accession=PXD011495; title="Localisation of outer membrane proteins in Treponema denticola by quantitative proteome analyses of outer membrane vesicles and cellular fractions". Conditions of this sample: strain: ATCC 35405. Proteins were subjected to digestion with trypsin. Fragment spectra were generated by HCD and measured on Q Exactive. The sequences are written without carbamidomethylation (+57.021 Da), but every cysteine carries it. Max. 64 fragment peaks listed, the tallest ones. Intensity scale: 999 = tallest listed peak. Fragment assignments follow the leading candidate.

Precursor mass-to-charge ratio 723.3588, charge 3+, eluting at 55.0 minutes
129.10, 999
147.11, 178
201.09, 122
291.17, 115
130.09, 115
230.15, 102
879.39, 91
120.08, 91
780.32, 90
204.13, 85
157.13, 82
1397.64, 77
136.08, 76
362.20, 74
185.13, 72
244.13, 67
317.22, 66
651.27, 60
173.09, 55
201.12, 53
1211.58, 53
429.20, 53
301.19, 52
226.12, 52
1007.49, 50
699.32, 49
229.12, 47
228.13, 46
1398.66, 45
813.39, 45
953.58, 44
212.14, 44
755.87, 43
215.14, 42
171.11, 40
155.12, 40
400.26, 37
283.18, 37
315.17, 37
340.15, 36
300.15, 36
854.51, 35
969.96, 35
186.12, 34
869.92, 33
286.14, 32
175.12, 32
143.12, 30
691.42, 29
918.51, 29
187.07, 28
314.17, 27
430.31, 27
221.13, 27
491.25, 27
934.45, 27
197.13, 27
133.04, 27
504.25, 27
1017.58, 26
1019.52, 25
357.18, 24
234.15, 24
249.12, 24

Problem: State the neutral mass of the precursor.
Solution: It is 2167.055 Da, since (m/z − 1.00728) × 3 gives that value.

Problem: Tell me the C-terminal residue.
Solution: Lysine, symbol K.

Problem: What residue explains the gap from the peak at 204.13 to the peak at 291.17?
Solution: That is a gap of 87.04, so it matches serine (S) (residue mass 87.03).

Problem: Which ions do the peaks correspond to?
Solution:
  120.08 imm F
  129.10 y1-H2O
  130.09 y1-NH3
  133.04 imm C(cam)
  147.11 y1
  173.09 y4-NH3^2+
  186.12 y2-H2O
  204.13 y2
  212.14 b2-H2O
  230.15 b2
  283.18 b3-H2O
  286.14 internal DLG
  291.17 y3
  300.15 internal LGE
  301.19 b3
  314.17 internal AEI
  357.18 internal LGEG
  362.20 y4
  429.20 internal AEID
  491.25 y5
  504.25 y9^2+
  651.27 y6
  699.32 y13^2+
  755.87 y14^2+
  780.32 y7
  813.39 y15^2+
  869.92 y16^2+
  879.39 y8
  934.45 y17^2+
  969.96 y18^2+
  1007.49 y9
  1211.58 y11
  1397.64 y13

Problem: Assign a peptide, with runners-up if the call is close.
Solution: TKAEIDLGEGFKVECEASGK
Posterior probability: 99%

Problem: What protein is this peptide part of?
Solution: OsmC family protein (TDE_1727, Q73LY5), residues 7 to 26.

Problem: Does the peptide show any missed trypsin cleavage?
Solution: 2 left uncut: after K2 and K12.

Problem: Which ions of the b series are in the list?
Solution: b2 and b3.

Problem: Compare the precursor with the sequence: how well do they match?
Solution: The calculated m/z equals 723.3562; accordingly, the error equals +3.6 ppm.